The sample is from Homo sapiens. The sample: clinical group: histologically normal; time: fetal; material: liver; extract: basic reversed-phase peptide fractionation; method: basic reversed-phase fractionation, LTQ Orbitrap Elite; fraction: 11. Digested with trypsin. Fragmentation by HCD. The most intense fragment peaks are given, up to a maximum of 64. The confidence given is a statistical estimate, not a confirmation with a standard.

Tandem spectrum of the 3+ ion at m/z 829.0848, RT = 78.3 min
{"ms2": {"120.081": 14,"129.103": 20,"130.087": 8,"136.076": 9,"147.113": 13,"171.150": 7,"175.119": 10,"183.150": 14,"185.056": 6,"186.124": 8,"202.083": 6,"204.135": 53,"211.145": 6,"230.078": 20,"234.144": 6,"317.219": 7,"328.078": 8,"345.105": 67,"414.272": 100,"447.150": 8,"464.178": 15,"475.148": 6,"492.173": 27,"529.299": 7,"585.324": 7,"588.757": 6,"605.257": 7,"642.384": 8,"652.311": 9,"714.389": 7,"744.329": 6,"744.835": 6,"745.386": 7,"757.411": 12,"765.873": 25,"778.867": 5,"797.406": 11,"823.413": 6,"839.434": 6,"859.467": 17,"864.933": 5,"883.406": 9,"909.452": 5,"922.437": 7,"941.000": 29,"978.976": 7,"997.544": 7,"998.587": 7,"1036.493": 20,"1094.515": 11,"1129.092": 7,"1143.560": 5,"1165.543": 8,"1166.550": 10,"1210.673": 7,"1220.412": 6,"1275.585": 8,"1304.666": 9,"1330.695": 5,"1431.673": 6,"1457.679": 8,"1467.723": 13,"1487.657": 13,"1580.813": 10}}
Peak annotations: 147.11 [y1+ +K], 204.14 [y2+ +G], 317.22 [y3+ +I], 414.27 [y4+ +P], 529.30 [y5+ +D], 642.38 [y6+ +L], 757.41 [y7+ +D], 998.59 [y9+ +LK], 1210.67 [y11+ +PD], 859.47 [y15++], 941.00 [y16++ +Y], 997.54 [y17++ +I], 714.39 [y18+++ +F], 230.08 [b2+ +DN], 345.11 [b3+ +D], 492.17 [b4+ +F], 605.26 [b5+ +I], 588.76 [b9++], 1275.59 [b10+ +V], 1487.66 [b12+ +PD], 744.33 [b12++], 922.44 [b15++ +LKD], 978.98 [b16++ +L], 1036.49 [b17++ +D], 129.10 [y1-H2O+], 130.09 [y1-NH3+], 186.12 [y2-H2O+], 328.08 [b3-NH3+], 475.15 [b4-NH3+], 202.08 [a2+], 464.18 [a4+], 823.41 [p-NH3+++], 183.15 [PI-CO internal], 211.15 [PI internal], 120.08 [immonium F], 136.08 [immonium Y], 744.84 [b12++ iso1]
Putative peptide: DNDFIYHDRVPDLKDLDPIGK (confident)
Chemical formula: C111H169N29O36
Precursor error: +1.6 ppm
Protein match: Programmed cell death 6-interacting protein (PDCD6IP, Q8WUM4)
Measured neutral mass: 2484.233 Da